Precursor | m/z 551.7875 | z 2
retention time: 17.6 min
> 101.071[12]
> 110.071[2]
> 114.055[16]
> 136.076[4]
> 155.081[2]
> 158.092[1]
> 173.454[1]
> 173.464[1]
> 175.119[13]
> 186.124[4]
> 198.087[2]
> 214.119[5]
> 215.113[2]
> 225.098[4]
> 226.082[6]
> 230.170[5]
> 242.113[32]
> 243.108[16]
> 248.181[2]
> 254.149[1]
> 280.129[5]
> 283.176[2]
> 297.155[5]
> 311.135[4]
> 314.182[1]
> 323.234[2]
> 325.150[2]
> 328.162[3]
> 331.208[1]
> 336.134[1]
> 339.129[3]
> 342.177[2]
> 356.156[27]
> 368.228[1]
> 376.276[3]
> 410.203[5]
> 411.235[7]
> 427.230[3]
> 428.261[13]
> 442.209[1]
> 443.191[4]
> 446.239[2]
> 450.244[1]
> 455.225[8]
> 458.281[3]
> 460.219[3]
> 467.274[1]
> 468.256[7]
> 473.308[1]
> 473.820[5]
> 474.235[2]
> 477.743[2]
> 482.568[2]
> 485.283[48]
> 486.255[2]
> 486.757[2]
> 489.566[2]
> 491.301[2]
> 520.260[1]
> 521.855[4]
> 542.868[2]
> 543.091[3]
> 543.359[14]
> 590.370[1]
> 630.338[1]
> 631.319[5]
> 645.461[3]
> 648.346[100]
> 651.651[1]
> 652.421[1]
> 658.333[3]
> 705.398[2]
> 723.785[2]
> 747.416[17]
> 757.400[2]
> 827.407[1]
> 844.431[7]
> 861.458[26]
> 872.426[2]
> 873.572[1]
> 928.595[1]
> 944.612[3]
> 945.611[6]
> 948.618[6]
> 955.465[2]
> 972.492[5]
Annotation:
175.119	y1
331.208	y3
428.261	y4
485.283	y5
648.346	y6
747.416	y7
861.458	y8
114.055	b1
242.113	b2
356.156	b3
455.225	b4
158.092	y1-17
314.182	y3-17
411.235	y4-17
468.256	y5-17
631.319	y6-17
844.431	y8-17
972.492	y9-17
339.129	b3-17
214.119	a2
328.162	a3
427.230	a4
155.081	int. GP
215.113	int. QN-28
243.108	int. QN
254.149	int. PGV
342.177	int. QNV
101.071	imm. Q
136.076	imm. Y
Sequence: [+42.0106]-AQNVYGPGVR, 0.99
Mods: acetylation on the N-terminus
Precursor mass error: +3.4 ppm
Share of listed intensity explained: 71%
Bonds covered: 8 of 9
Protein: Cilia- and flagella-associated protein 161 (CFAP161, Q6P656)
Species: Homo sapiens
Observed mass: 1101.560 Da
Order not fixed by the main ion series: G8-V9

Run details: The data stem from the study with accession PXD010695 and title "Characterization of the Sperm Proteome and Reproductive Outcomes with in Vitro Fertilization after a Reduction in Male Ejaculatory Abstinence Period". Source organism: Homo sapiens. The sample: material: sperm from semen; clinical group: normal. Peptides were generated by digestion with trypsin. Spectra from Orbitrap Fusion, fragmentation method HCD.